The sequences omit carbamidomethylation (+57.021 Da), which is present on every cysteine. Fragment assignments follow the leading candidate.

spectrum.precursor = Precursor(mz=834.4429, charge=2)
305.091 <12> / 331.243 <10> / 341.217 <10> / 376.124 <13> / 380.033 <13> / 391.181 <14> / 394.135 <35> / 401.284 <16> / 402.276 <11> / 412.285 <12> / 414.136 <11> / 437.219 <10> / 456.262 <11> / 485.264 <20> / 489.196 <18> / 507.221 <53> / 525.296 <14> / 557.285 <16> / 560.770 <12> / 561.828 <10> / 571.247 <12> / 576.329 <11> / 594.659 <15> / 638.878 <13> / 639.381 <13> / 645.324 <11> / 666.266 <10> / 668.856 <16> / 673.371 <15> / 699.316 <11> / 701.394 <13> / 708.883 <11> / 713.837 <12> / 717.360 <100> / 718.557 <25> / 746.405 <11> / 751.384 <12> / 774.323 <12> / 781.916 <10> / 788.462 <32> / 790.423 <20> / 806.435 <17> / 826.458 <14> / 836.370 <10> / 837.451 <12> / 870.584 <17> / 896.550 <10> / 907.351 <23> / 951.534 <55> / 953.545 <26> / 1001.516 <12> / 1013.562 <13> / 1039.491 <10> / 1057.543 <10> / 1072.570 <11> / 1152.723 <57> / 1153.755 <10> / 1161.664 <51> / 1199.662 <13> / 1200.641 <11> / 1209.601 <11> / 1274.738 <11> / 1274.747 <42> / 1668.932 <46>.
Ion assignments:
ion	m/z
int CGS	305.091
y4-H2O	376.124
y4	394.135
b4	412.285
y5	507.221
b13-H2O++	708.883
y7	717.360
b14++	746.405
b8	788.462
b9	951.534
b11	1161.664
b12	1274.747
Putative peptide: KAVLTGAFYPILCGSA
Probability: 90%
Alternatives: n/a
Theoretical neutral mass: 1666.8753 Da; Explained intensity: 36%; Bonds covered: 6 of 15; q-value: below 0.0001; Protein match: Elongation factor G (fusA, B8H414); Position in protein: 247-262; Organism: Caulobacter vibrioides; Specificity: one end was not made by the enzyme; Residues the ladder does not order: K1-L4, T5-F8, P10-I11, C13-G14, S15-A16

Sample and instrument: The sample was prepared from Caulobacter vibrioides NA1000. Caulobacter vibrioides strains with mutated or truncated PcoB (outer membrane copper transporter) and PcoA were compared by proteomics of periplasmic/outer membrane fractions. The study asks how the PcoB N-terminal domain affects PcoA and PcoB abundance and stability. The digest was prepared with trypsin. The experiment used timsTOF Pro as its mass spectrometer.